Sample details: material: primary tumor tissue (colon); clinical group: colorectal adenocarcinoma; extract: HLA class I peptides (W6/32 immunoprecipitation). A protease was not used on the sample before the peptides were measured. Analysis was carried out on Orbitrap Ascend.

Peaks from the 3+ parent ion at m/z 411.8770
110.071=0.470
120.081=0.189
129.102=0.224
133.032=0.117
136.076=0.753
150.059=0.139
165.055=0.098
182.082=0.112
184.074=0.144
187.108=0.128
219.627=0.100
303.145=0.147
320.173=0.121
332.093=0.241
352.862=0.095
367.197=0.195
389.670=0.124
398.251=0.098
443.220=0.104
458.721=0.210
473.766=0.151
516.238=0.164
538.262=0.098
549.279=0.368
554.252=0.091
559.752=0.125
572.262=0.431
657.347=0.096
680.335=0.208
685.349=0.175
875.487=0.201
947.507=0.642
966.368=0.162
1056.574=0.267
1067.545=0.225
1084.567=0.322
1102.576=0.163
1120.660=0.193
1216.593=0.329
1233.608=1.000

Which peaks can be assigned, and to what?
imm Y at 136.08, b7 at 947.51, imm H at 110.07, y4 at 572.26, b4 at 549.28, b8 at 1084.57, a8 at 1056.57, b8-NH3 at 1067.55, y5 at 685.35, b2-NH3 at 303.15, y1 at 150.06, b2 at 320.17, y3 at 443.22, y4-H2O at 554.25

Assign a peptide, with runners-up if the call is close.
YRTQLERHM
Estimated probability: 0.99
Next best: none

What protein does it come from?
Zinc finger E-box-binding homeobox 1 (ZEB1, P37275), residues 211 to 219 (not unique: other genes encoding it, 1).